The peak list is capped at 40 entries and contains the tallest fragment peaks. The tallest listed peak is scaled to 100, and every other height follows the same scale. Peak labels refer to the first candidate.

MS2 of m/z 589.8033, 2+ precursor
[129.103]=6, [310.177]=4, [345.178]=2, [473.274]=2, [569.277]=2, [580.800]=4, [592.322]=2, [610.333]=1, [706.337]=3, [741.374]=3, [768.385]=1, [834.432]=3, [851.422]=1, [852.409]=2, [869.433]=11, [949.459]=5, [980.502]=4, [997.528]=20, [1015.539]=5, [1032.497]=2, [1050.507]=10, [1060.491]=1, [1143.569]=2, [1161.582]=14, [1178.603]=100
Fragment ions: y2 = 310.177; b3 = 345.178; b4 = 473.274; y4 = 569.277; precursor-H2O++ = 580.800; b5-H2O = 592.322; b5 = 610.333; y5 = 706.337; b6 = 741.374; y6 = 834.432; b7-H2O = 851.422; b7-NH3 = 852.409; b7 = 869.433; y7 = 949.459; b8-NH3 = 980.502; b8 = 997.528; y8-H2O = 1032.497; y8 = 1050.507; precursor = 1178.603
Best hit: KTDKHMQKY
Confidence: 99%
Precursor error: +0.6 ppm
Cleavages seen: 8 of 8
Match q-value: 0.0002
Order taken from the database: none

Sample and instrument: Material from Homo sapiens was analysed. Conditions of this sample: strain: HCT116; material: colon cancer cells. The analysis was done without digesting the sample with a protease. Instrument used: Orbitrap Fusion Lumos.